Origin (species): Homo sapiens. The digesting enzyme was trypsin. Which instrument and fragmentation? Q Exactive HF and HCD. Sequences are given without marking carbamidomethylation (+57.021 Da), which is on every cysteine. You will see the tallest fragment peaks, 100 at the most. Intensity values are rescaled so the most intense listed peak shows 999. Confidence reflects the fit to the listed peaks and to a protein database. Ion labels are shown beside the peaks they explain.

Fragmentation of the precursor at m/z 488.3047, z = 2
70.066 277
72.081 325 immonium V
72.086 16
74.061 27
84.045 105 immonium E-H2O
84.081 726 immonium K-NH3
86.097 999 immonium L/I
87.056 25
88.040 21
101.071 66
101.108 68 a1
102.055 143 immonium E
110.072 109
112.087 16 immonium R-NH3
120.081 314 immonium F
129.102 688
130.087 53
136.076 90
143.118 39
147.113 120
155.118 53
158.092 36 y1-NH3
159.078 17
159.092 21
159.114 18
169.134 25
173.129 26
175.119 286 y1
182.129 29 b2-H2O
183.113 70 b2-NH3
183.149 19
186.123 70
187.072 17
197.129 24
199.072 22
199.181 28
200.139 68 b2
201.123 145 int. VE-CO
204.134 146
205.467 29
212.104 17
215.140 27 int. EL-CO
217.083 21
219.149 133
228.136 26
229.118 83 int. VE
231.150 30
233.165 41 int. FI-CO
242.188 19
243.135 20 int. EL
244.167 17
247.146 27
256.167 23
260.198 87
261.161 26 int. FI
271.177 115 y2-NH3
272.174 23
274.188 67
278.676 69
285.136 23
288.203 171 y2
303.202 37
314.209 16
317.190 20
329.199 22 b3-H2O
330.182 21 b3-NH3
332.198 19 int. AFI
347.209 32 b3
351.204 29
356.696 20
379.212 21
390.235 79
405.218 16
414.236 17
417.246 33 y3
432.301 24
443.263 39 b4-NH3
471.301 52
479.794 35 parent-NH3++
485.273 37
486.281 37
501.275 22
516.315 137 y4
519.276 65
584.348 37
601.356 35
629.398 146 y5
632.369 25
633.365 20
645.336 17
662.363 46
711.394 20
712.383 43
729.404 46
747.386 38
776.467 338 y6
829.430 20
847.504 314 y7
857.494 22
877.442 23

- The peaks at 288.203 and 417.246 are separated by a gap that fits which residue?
  Spacing 129.043 -> glutamate (E), residue mass 129.043.

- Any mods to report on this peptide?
  No, there is none to report.

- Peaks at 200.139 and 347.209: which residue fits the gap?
  They sit 147.070 apart, and that matches phenylalanine (F) (residue mass 147.068).

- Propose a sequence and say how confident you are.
  KAFIVELR (confidence 0.99)

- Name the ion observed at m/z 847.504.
  m/z 847.504 is due to y7, that is, the last 7 residues (AFIVELR), charge 1+.

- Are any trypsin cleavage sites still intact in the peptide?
  n = 1; after K1.

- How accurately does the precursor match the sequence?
  Taking 488.3029 as the calculated m/z, the error equals +3.6 ppm.

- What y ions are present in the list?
  y1, y2, y3, y4, y5, y6 and y7.